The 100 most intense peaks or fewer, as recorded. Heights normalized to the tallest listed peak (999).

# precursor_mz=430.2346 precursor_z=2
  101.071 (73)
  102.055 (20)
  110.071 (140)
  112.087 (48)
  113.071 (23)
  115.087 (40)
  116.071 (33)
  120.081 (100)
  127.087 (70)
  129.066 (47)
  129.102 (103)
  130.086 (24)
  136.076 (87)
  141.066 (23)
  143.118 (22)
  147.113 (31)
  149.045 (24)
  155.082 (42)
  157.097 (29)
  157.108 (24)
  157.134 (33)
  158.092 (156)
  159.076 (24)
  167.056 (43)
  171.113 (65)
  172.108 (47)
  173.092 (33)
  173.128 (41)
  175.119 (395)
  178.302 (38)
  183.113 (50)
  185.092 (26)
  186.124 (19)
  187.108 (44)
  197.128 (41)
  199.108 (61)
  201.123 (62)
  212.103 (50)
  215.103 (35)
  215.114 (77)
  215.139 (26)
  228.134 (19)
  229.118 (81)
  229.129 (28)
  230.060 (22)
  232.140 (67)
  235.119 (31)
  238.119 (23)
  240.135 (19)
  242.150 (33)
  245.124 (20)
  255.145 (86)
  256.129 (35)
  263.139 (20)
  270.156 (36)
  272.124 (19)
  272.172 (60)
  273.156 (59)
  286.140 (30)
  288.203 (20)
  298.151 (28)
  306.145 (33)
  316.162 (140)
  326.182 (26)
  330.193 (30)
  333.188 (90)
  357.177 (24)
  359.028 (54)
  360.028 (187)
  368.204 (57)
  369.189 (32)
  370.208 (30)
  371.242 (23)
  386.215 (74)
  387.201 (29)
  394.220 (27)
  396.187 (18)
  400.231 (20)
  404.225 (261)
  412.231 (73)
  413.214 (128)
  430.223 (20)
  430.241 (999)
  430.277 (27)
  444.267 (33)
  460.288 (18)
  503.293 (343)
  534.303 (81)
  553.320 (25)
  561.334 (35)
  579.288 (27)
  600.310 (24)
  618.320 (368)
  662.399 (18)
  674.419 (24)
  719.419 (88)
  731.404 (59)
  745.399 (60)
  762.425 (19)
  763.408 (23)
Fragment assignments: 175.119 y1 +R, 232.140 y2 +G, 333.188 y3 +T, 404.225 y4 +A, 503.293 y5 +V, 618.320 y6 +D, 731.404 y7 +L, 129.066 b2 +GA, 242.150 b3 +L, 357.177 b4 +D, 157.108 y1-H2O, 158.092 y1-NH3, 215.114 y2-NH3, 316.162 y3-NH3, 386.215 y4-H2O, 387.201 y4-NH3, 600.310 y6-H2O, 101.071 a2, 286.140 internal DVA, 112.087 imm(R-NH3)
Assignment: GALDVATGR
Posterior probability: 0.99
Mods: none | Formula: C35H62N12O13 | Bonds covered: 7 of 8 | Protein: Xaa-Pro dipeptidase (O3P69_010800, A0AAW0TG08) | Organism: Scylla paramamosain

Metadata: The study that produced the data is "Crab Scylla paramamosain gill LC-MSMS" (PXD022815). The sample comes from Scylla paramamosain. Enzyme: trypsin. MS2 spectra: HCD, acquired on Orbitrap Fusion Lumos.